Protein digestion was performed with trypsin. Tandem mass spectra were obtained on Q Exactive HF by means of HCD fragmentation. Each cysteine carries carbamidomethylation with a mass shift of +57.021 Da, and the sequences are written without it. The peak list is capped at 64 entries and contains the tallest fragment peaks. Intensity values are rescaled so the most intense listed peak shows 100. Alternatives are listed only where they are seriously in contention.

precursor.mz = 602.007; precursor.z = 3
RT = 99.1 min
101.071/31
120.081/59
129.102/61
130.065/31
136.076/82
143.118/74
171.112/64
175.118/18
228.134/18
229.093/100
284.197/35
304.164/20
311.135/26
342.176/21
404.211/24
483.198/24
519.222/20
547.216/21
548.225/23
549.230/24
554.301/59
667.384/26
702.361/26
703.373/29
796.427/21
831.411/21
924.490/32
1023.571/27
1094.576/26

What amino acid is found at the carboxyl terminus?
Arginine, i.e. R.

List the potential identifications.
VAIVQQAAVQELHIER (almost certain)

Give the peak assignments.
143.118 a2 | 171.112 b2 | 554.301 y4 | 284.197 b3 | 924.490 y7 | 101.071 Imm-Q | 1023.571 y8 | 1094.576 y9 | 667.384 y5 | 702.361 y12-H2O++ | 796.427 y6 | 304.164 y2 | 228.134 internal VQ | 175.118 y1

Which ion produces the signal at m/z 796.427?
m/z 796.427 is labelled y6, which refers to the last 6 residues (ELHIER), charge 1+.

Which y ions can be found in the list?
y1, y2, y4, y5, y6, y7, y8 and y9.

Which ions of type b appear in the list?
b2 and b3.